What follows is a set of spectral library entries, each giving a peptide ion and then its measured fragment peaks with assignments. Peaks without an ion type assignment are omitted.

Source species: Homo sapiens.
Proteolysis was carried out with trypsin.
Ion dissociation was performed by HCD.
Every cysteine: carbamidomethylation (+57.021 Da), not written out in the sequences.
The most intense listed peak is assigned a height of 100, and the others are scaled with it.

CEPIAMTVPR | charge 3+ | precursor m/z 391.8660
m/z:104.054 h:47 assignment:immonium M
m/z:133.044 h:9 assignment:a1
m/z:158.093 h:4 assignment:y1-NH3
m/z:173.130 h:17 assignment:internal TV-CO
m/z:175.120 h:27 assignment:y1
m/z:183.150 h:38 assignment:internal PI-CO
m/z:201.124 h:5 assignment:internal TV
m/z:211.145 h:18 assignment:internal PI
m/z:255.146 h:31 assignment:y2-NH3
m/z:262.087 h:19 assignment:a2
m/z:272.173 h:77 assignment:y2
m/z:282.183 h:24 assignment:internal PIA
m/z:290.082 h:39 assignment:b2
m/z:371.242 h:25 assignment:y3
m/z:387.135 h:20 assignment:b3
m/z:472.226 h:9 assignment:a4
m/z:472.290 h:100 assignment:y4
m/z:500.220 h:16 assignment:b4
m/z:543.262 h:5 assignment:a5
m/z:571.258 h:24 assignment:b5
m/z:585.319 h:9 assignment:y5-H2O
m/z:603.331 h:24 assignment:y5
m/z:656.358 h:21 assignment:y6-H2O
m/z:674.372 h:6 assignment:y6
m/z:769.438 h:5 assignment:y7-H2O
Assignment confidence: 99%